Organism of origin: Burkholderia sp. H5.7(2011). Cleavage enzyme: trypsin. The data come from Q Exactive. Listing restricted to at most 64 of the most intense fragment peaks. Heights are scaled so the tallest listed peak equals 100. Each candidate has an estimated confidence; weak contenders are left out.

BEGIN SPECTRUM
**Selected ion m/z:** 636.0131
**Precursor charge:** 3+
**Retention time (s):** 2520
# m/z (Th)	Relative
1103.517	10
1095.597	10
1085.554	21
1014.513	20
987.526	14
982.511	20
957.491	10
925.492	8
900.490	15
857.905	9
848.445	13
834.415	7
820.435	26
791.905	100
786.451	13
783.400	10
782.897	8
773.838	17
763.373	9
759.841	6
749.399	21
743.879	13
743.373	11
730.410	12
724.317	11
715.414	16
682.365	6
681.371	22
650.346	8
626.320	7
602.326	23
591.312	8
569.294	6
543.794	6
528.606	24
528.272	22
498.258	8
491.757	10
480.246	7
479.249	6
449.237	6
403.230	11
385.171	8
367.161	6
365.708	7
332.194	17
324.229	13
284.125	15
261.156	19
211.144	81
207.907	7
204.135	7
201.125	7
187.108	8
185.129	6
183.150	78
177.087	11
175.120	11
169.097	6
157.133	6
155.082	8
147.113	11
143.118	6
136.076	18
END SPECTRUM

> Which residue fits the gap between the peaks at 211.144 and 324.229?
A difference of 113.085 is observed; it matches leucine or isoleucine (L/I), residue mass 113.084.

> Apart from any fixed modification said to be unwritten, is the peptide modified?
No.

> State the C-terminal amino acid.
K, lysine.

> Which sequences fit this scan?
LPLPGETLAGHAFAQAAGGK
ID confidence: very strong, 99%

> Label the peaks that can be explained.
147.113: y(1), 204.135: y(2), 261.156: y(3), 332.194: y(4), 403.230: y(5), 602.326: y(7), 749.399: y(8), 820.435: y(9), 957.491: y(10), 479.249: y(10)²⁺, 1014.513: y(11), 1085.554: y(12), 650.346: y(14)²⁺, 743.373: y(16)²⁺, 791.905: y(17)²⁺, 528.272: y(17)³⁺, 848.445: y(18)²⁺, 211.144: b(2), 324.229: b(3), 187.108: y(2)-NH3, 591.312: y(13)-NH3²⁺, 782.897: y(17)-H2O²⁺, 183.150: a(2), 155.082: internal PG, 157.133: internal LA-CO, 185.129: internal LA, 284.125: internal PGE, 385.171: internal PGET, 498.258: internal PGETL, 569.294: internal PGETLA, 528.606: y(17)³⁺ isotope, 743.879: y(16)²⁺ isotope, 783.400: y(17)-H2O²⁺ isotope